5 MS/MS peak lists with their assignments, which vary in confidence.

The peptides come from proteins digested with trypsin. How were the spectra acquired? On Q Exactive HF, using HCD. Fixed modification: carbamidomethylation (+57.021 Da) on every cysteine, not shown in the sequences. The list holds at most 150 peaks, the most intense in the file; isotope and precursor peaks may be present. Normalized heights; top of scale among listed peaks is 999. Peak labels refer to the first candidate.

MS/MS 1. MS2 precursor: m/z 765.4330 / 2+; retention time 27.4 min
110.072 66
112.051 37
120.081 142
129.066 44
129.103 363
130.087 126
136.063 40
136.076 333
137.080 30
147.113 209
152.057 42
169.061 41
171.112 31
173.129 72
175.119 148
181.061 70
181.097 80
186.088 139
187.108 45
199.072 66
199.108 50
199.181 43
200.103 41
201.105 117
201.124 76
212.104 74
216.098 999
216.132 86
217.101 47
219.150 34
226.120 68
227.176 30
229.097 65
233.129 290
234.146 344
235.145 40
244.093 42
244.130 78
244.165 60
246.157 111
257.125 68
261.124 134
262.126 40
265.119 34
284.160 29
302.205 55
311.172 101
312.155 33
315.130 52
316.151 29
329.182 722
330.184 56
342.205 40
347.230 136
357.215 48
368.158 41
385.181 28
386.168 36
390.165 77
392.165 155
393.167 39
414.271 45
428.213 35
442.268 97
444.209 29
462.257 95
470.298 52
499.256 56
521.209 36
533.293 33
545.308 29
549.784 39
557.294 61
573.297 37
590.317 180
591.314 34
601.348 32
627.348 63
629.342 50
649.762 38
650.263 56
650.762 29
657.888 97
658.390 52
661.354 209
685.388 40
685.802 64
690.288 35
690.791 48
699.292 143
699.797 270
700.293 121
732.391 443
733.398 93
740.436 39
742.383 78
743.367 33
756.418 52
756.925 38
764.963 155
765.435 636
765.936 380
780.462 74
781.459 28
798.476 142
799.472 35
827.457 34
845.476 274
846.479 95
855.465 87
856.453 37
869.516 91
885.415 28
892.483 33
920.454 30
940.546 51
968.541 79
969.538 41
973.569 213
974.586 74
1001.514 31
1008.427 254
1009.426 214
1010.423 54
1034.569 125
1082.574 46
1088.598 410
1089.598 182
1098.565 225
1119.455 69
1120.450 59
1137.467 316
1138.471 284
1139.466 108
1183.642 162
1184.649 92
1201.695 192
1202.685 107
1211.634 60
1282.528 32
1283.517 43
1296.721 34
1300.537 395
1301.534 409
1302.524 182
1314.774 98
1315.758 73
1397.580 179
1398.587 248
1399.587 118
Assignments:
mz,ion
147.113,y1 +K
234.146,y2 +S
347.230,y3 +I
462.257,y4 +D
533.293,y5 +A
590.317,y6 +G
661.354,y7 +A
732.391,y8 +A
845.476,y9 +I
973.569,y10 +K
1088.598,y11 +D
1201.695,y12 +I
601.348,y12^2
1314.774,y13 +L
657.888,y13^2
216.098,b2 +SQ
329.182,b3 +L
442.268,b4 +I
557.294,b5 +D
685.388,b6 +K
798.476,b7 +I
869.516,b8 +A
940.546,b9 +A
1183.642,b12 +GAD
1296.721,b13 +I
129.103,y1-H2O
130.087,y1-NH3
216.132,y2-H2O
199.072,b2-NH3
311.172,b3-H2O
312.155,b3-NH3
780.462,b7-H2O
414.271,a4
765.435,precursor^2
129.066,int. AG
173.129,int. IS-CO
199.181,int. LI-CO
200.103,int. AAG
201.124,int. IS
227.176,int. LI
244.093,int. GAD
244.130,int. DK
315.130,int. AGAD
316.151,int. DIS
342.205,int. LID
357.215,int. IDK
470.298,int. LIDK
217.101,b2 M+1
330.184,b3 M+1
658.390,y13^2 M+1
733.398,y8 M+1
765.936,precursor^2 M+1
781.459,b7-H2O M+1
799.472,b7 M+1
846.479,y9 M+1
1089.598,y11 M+1
1184.649,b12 M+1
Interpretation: SQLIDKIAAGADISK, very high, 99%
Theoretical neutral mass: 1528.8461 Da | Mass error: +3.5 ppm | Cleavages seen: 13 of 14 | Stretches of unproven order: S1-Q2

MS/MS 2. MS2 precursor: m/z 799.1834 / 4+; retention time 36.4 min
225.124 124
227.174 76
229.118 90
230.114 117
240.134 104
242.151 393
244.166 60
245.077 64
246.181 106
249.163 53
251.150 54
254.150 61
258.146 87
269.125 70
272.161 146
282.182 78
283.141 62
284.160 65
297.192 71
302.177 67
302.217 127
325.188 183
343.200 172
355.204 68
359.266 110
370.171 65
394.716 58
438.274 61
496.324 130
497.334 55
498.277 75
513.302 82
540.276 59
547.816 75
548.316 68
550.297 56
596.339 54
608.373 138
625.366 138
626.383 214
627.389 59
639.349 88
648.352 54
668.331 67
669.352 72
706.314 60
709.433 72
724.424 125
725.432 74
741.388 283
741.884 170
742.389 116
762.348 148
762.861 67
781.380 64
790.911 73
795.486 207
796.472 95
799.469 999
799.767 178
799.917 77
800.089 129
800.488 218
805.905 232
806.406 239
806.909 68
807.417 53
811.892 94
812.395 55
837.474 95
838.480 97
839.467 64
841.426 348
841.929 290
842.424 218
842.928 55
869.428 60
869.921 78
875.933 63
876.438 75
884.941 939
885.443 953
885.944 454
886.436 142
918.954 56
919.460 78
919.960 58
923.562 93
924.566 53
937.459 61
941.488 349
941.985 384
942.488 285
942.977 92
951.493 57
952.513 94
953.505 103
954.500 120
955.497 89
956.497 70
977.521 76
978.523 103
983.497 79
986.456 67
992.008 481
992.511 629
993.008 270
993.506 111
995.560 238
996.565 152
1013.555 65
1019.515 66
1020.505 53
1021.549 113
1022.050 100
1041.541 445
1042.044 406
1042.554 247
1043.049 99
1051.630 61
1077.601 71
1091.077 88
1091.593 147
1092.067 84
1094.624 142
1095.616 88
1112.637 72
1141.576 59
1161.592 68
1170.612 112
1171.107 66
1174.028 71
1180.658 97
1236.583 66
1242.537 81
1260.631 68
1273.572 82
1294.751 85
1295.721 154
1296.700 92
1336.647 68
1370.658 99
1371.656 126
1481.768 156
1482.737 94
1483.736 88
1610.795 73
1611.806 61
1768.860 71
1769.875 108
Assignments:
mz,ion
246.181,y2 +VK
359.266,y3 +L
496.324,y4 +H
625.366,y5 +E
724.424,y6 +V
795.486,y7 +A
923.562,y8 +K
1051.630,y9 +Q
1180.658,y10 +E
648.352,y11^2 +D
1481.768,y13 +GE
741.388,y13^2
1610.795,y14 +E
805.905,y14^2
841.426,y15^2 +A
1768.860,y16 +S
884.941,y16^2
941.488,y17^2 +I
992.008,y18^2 +T
1041.541,y19^2 +V
1091.077,y20^2 +V
1141.576,y21^2 +T
242.151,b2 +LQ
343.200,b3 +T
513.302,b5 +LG
626.383,b6 +L
1013.555,b10
1112.637,b11 +V
983.497,b28^3
639.349,y11-H2O^2
875.933,y16-H2O^2
876.438,y16-NH3^2
1161.592,y22-NH3^2
225.124,b2-NH3
325.188,b3-H2O
438.274,b4-H2O
608.373,b6-H2O
709.433,b7-H2O
837.474,b8-H2O
838.480,b8-NH3
995.560,b10-H2O
1094.624,b11-H2O
1294.751,b13-H2O
1295.721,b13-NH3
229.118,int. VE
230.114,int. QT
240.134,int. GTV-H2O
245.077,int. ED
251.150,int. HL
254.150,int. TLG-H2O
258.146,int. GTV
272.161,int. TLG
627.389,b6 M+1
725.432,y6 M+1
741.884,y13^2 M+1
742.389,y13^2 M+2
806.406,y14^2 M+1
806.909,y14^2 M+2
807.417,y14^2 M+3
841.929,y15^2 M+1
842.424,y15^2 M+2
842.928,y15^2 M+3
885.443,y16^2 M+1
885.944,y16^2 M+2
924.566,y8 M+1
941.985,y17^2 M+1
942.488,y17^2 M+2
992.511,y18^2 M+1
993.008,y18^2 M+2
993.506,y18^2 M+3
996.565,b10-H2O M+1
1042.044,y19^2 M+1
1042.554,y19^2 M+2
1043.049,y19^2 M+3
1611.806,y14 M+1
1769.875,y16 M+1
Interpretation: LQTLGLTQGTVVTISAEGEDEQKAVEHLVK, very high, 99%
Theoretical neutral mass: 3192.6878 Da | Mass error: +5.2 ppm | Cleavages seen: 23 of 29 | Stretches of unproven order: L1-Q2, L4-G5, T7-G9, G18-E19, V29-K30

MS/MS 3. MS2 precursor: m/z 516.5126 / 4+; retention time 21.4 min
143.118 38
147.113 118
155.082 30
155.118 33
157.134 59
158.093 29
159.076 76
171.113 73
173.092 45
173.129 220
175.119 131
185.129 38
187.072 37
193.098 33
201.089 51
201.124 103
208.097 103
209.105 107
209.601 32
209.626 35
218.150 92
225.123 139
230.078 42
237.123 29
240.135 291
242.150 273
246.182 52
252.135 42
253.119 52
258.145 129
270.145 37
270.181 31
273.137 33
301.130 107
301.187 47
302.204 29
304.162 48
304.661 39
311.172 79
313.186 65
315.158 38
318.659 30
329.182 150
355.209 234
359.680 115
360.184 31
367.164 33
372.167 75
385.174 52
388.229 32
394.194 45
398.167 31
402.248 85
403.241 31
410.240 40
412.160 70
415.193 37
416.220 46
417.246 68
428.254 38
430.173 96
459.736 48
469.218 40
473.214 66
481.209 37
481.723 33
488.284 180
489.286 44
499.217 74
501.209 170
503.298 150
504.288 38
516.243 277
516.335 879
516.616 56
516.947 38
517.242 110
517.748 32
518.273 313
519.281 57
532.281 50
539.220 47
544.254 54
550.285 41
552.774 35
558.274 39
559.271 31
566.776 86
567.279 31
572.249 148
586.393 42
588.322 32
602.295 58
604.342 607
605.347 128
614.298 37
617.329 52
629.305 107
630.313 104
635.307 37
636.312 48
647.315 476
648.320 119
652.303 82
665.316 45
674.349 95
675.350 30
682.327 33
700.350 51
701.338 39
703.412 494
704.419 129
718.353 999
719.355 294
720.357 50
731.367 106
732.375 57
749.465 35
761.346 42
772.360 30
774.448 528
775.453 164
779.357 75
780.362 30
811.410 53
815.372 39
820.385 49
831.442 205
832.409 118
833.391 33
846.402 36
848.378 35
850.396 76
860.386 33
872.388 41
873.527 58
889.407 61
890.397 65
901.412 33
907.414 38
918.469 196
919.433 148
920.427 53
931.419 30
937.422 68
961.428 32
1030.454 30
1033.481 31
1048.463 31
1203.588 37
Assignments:
mz,ion
175.119,y1 +R
417.246,y3 +EL
718.353,y5 +WD
359.680,y5^2
831.442,y6 +L
416.220,y6^2
918.469,y7 +S
459.736,y7^2
158.093,y1-NH3
360.184,y5^2 M+1
719.355,y5 M+1
720.357,y5 M+2
Interpretation: (+42.01)-M(+15.99)NPIFSVGIQSLWDELR, moderate, 75%
Probably co-isolated: IGSHAGEYGGEALER, charge 3, m/z 515.92; its peaks: b2 171.113, b3 258.145, y2 304.162, y4 488.284, y5 617.329, b7 652.303, y6 674.349, y7 731.367, b8 815.372, b9 872.388

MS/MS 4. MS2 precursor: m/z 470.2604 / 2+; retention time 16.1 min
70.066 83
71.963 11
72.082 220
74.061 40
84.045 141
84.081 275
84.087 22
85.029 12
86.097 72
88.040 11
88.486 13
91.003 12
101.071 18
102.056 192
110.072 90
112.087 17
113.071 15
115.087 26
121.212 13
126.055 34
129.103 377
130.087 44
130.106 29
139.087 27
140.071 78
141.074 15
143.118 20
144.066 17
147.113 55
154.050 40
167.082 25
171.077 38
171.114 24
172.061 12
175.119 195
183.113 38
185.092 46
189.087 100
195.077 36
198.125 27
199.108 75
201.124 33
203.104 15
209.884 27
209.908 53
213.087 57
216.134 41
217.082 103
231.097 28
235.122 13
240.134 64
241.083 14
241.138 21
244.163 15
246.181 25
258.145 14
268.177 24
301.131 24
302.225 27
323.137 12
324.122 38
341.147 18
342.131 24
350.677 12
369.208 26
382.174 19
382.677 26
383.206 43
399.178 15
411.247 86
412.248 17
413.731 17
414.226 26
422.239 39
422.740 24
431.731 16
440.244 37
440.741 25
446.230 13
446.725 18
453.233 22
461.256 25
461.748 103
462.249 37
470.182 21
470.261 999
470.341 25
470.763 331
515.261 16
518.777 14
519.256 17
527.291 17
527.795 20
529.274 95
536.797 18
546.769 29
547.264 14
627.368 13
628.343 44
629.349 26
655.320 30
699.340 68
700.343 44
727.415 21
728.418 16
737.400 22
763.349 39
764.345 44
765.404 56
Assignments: no ion series assigned
Interpretation: no peptide assigned

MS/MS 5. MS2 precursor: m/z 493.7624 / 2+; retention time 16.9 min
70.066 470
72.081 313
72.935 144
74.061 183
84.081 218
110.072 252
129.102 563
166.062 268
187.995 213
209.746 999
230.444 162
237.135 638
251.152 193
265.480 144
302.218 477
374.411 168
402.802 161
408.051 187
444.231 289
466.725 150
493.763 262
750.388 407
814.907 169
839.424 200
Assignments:
mz,ion
750.388,y7
237.135,b2 +HV
493.763,precursor^2
72.081,imm(V)
110.072,imm(H)
Interpretation: HVGGVAQYR, low, 40%